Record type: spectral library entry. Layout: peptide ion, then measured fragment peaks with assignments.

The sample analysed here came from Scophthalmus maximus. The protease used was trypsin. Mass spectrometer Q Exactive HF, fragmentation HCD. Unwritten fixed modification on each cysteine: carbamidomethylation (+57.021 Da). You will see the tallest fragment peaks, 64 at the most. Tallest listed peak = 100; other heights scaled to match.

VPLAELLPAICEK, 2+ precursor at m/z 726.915
110.07|8
120.08|20
129.10|11 [y1-H2O]
130.09|4 [y1-NH3]
133.04|6 [immonium C(cam)]
136.08|15
147.11|11 [y1]
159.09|4
169.10|4 [PA internal]
169.13|20 [a2]
173.13|4
175.12|9
183.15|23 [PL-CO internal]
185.13|5 [LA internal]
187.14|10
197.13|36 [b2]
201.12|5
211.14|19 [PL internal]
215.14|10 [EL-CO internal]
216.10|4
243.13|9 [EL internal]
250.12|4
282.18|20 [PLA internal]
310.21|13 [b3]
314.17|5 [LAE internal]
353.26|4 [a4]
381.25|12 [b4]
411.22|16 [PLAE internal]
427.26|6 [LAEL internal]
436.19|19 [y3]
482.30|4 [a5]
496.32|4
510.29|13 [b5]
524.31|17 [PLAEL internal]
549.27|6 [y4]
571.25|4 [PAICE internal]
595.38|4 [a6]
623.38|17 [b6]
624.38|4
637.40|17 [PLAELL internal]
677.38|24 [y12 2+]
708.45|4
717.36|100 [y6]
736.47|11 [b7]
737.46|5
748.44|12
749.44|16
761.39|4
793.42|4
830.45|37 [y7]
862.52|4
884.47|6
908.48|5
943.53|23 [y8]
945.52|5
1009.53|6
1010.53|7
1072.57|24 [y9]
1088.57|4
1143.61|39 [y10]
1145.60|10
1209.63|5
1210.64|7
1256.70|20 [y11]
ID confidence: probable

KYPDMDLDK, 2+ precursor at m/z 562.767
110.07|10
120.08|7
129.10|100 [y1-H2O]
130.09|7 [y1-NH3]
136.08|15 [immonium Y]
147.11|17 [y1]
167.09|3
175.12|17
180.10|3
185.09|4
186.12|5
187.11|7
199.11|5
213.09|3
234.15|5
240.14|5
247.14|4
254.13|5
255.15|6
262.14|5 [y2]
265.09|5
274.16|5 [b2-H2O]
282.12|66
292.17|8 [b2]
323.13|3
331.20|21
375.23|5 [y3]
379.21|10
381.19|19
417.19|8 [y7 2+]
427.22|8
448.23|13
452.23|7
459.16|7 [PDMD internal]
472.29|4
484.71|4
518.80|9
546.23|5
553.29|4
554.75|3
559.31|3
571.36|3
572.24|5 [PDMDL internal]
621.29|8 [y5]
660.35|4
668.37|4
669.83|3
672.40|10
685.28|4
687.27|8 [PDMDLD internal]
691.37|4
736.32|4 [y6]
739.39|4
740.43|3
743.44|45
757.41|26
813.38|4
833.37|64 [y7]
842.51|49
861.42|4
862.41|3
863.41|6
978.42|4 [b8]
996.44|13 [y8]
ID confidence: confident

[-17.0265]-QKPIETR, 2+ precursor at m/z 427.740
110.07|3
119.05|4
129.09|1
129.10|21
130.09|4
136.08|100
147.04|6
147.11|10
175.12|3 [y1]
181.10|2
183.15|2
187.07|1
191.08|1
195.09|1
199.18|6
222.12|2 [b2-H2O]
227.18|2
233.09|8
239.11|4
240.14|9 [b2]
243.13|1
244.09|3
250.12|2
258.15|2
261.09|4
276.16|4 [y2]
277.16|1
278.11|7
308.18|12 [y5 2+]
312.18|6
315.17|1
328.65|1
333.18|13
337.19|1 [b3]
362.13|1
390.13|2
391.13|2
396.19|1
405.21|5 [y3]
407.16|1
418.70|2
446.26|7
447.26|8
475.22|2
476.22|2
498.24|2
518.29|3 [y4]
557.29|3
558.29|6
575.30|9
576.31|15
609.28|1
615.34|26 [y5]
627.28|9
654.33|1
655.31|3
656.31|1
672.32|5
673.32|14
689.35|11
690.19|1
690.35|32
701.33|1
740.37|2
ID confidence: confident